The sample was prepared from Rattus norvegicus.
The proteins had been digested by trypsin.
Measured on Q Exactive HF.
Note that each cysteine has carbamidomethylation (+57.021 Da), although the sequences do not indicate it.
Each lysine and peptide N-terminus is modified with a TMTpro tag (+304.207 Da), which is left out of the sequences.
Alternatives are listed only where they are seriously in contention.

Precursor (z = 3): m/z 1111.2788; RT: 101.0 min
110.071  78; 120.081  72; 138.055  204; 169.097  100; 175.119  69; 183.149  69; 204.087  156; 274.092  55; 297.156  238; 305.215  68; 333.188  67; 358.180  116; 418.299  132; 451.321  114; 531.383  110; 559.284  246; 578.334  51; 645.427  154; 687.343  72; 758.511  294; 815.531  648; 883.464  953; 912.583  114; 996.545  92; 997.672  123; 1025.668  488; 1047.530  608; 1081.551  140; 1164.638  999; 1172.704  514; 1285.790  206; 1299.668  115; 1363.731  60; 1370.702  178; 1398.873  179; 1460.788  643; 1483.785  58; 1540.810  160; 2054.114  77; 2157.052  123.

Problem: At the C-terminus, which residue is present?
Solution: Arginine (R).

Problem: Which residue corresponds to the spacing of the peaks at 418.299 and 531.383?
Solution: The separation is 113.084, consistent with leucine or isoleucine (L/I) at residue mass 113.084.

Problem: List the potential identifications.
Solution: {"IINLGPIM[Oxidation]LISEEQPAQPALPVQPEGTR": "firm"}

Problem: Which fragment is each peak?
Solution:
175.119 y1
333.188 y3
559.284 y5
687.343 y6
883.464 y8
996.545 y9
1164.638 y11
1363.731 y13
1460.788 y14
418.299 b1
531.383 b2
645.427 b3
758.511 b4
815.531 b5
912.583 b6
1025.668 b7
1172.704 b8
1285.790 b9
1398.873 b10
997.672 a7
169.097 int. PA
297.156 int. QPA
358.180 int. PIM[Oxidation]
578.334 int. PAQPAL
305.215 intact tag

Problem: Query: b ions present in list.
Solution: b1, b2, b3, b4, b5, b6, b7, b8, b9 and b10.

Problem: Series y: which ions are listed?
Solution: y1, y3, y5, y6, y8, y9, y11, y13 and y14.